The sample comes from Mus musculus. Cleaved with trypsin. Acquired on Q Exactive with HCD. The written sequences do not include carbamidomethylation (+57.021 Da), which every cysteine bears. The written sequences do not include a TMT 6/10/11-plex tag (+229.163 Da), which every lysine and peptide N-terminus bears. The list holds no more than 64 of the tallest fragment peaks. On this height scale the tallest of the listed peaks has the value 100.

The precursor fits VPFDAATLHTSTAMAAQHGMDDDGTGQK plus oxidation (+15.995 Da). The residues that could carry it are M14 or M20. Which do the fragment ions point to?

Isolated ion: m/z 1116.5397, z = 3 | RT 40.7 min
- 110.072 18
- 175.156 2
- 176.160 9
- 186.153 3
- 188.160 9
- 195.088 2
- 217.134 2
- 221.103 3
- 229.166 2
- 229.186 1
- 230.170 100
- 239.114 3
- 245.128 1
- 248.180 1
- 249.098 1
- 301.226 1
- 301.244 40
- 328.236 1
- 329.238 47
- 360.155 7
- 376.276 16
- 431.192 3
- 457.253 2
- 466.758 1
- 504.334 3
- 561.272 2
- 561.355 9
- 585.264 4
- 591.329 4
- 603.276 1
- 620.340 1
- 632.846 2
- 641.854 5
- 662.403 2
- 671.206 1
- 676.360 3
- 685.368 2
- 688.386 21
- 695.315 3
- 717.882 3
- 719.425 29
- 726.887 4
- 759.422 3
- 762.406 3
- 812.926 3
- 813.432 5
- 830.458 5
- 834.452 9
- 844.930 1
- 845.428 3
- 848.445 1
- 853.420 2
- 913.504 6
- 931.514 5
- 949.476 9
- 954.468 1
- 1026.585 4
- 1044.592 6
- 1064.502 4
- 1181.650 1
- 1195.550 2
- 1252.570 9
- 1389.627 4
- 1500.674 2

M14 fits y11++ at 695.315, y10 at 1252.570 and y11 at 1389.627; the alternative, M20, fails to. The modified residue is M14: VPFDAATLHTSTAM(+15.99)AAQHGMDDDGTGQK.

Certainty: 99%
Identified fragments:
110.07: Imm-H
195.09: int HG
217.13: int PF-CO
221.10: int HT-H2O
230.17: tag ion
239.11: int HT
245.13: int PF
301.24: a1
329.24: b1
360.16: int PFD
376.28: y1
431.19: int PFDA
504.33: y2
561.36: y3
591.33: b9++
603.28: int PFDAAT
632.85: b10-H2O++
641.85: b10++
662.40: y4
676.36: b11-H2O++
685.37: b11++
688.39: b4
695.32: y11++
719.43: y5
726.89: b12-H2O++
759.42: b5
762.41: b13-H2O++
830.46: b6
834.45: y6
844.93: b14++
913.50: b7-H2O
931.51: b7
949.48: y7
1026.59: b8-H2O
1044.59: b8
1064.50: y8
1181.65: b9
1195.55: y9
1252.57: y10
1389.63: y11